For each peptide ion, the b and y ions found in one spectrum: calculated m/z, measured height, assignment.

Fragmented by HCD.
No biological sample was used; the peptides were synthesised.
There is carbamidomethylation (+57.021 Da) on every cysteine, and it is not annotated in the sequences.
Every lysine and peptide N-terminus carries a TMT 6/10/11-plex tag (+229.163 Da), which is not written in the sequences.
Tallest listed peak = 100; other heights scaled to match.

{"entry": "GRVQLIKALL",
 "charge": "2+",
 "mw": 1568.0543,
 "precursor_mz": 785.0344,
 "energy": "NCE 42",
 "mzs": [287.1917,443.2928,542.3612,627.4265,641.9423,662.9451,670.4198,673.4810,719.4871,783.5038,786.5651,896.5879,899.6491,1027.7076,1126.7761,1253.8458],
 "intensities": [10,44,15,100,7,61,15,35,23,21,15,30,10,8,11,12],
 "ion": ["b1","b2","b3","b7++","y9++","b8++","b4","y4","b9++","b5","y5","b6","y6","y7","y8","b7"]}

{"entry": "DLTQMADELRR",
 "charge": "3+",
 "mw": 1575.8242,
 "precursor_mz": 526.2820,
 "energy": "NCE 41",
 "mzs": [166.1137,175.1190,222.6557,287.1770,331.2201,344.6905,345.1971,380.2090,444.3041,445.7293,458.2812,509.7585,559.3289,573.3467,616.8244,687.3875,688.3737,701.8635,759.4108,818.4280,889.4651,890.4512,1004.4920,1133.5345],
 "intensities": [2,100,38,58,4,5,73,7,9,7,73,2,65,15,19,66,25,6,9,10,4,7,13,3],
 "ion": ["y2++","y1","y3++","y4++","y2","y5++","b1","y6++","y3","y7++","b2","y8++","b3","y4","y10++","b4","y5","b10++","y6","b5","b6","y7","b7","b8"]}

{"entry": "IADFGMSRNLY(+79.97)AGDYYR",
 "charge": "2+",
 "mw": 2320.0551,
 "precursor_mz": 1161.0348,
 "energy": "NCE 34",
 "mzs": [175.1190,343.2543,414.2914,501.2456,529.3184,676.3867,733.4082,823.3451,864.4487,896.8793,987.3608,989.9113,1073.9790,1100.4448,1214.4878,1221.6248,1792.7513],
 "intensities": [28,26,16,16,100,10,10,4,8,85,12,8,8,6,5,4,4],
 "ion": ["y1","b1","b2","y3","b3","b4","b5","y13++","b6","y14++","y7","y16++","b16++","y8","y9","b9","y14"]}